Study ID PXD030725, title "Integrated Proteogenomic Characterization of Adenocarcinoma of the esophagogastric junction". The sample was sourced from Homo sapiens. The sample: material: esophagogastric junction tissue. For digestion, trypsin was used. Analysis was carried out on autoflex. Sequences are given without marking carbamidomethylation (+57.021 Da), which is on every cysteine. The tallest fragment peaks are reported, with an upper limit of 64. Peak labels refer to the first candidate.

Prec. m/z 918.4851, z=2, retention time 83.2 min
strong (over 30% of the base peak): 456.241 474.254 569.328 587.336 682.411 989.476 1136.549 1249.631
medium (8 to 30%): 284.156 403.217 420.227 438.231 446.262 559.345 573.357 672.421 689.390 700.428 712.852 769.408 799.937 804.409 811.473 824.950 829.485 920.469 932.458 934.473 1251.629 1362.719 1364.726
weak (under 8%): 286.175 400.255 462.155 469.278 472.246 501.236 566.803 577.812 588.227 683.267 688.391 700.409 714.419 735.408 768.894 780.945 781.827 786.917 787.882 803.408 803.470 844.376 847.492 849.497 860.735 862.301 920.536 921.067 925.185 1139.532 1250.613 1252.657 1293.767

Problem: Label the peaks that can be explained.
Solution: 573.357 is y5+, 688.391 is y6+ +D, 803.408 is y7+ +D, 932.458 is y8+ +E, 989.476 is y9+ +G, 1136.549 is y10+ +F, 1249.631 is y11+ +L, 1362.719 is y12+ +L, 403.217 is b4+, 474.254 is b5+ +A, 587.336 is b6+ +L, 700.428 is b7+ +L, 847.492 is b8+ +F, 284.156 is b3-H2O+, 456.241 is b5-H2O+, 569.328 is b6-H2O+, 682.411 is b7-H2O+, 829.485 is b8-H2O+, 446.262 is a5+, 559.345 is a6+, 286.175 is int ITA

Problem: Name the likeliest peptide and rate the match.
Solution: STITALLFGEDDLEALK
Estimated confidence: 0.99

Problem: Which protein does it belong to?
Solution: Small G protein signaling modulator 3 (SGSM3, Q96HU1), residues 406 to 422.

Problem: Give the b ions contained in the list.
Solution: b4, b5, b6, b7 and b8.

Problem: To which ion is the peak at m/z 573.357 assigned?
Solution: Ion y5+ is the peak at m/z 573.357: the last 5 residues (LEALK), charge 1+.

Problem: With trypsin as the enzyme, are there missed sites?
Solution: Count: 0.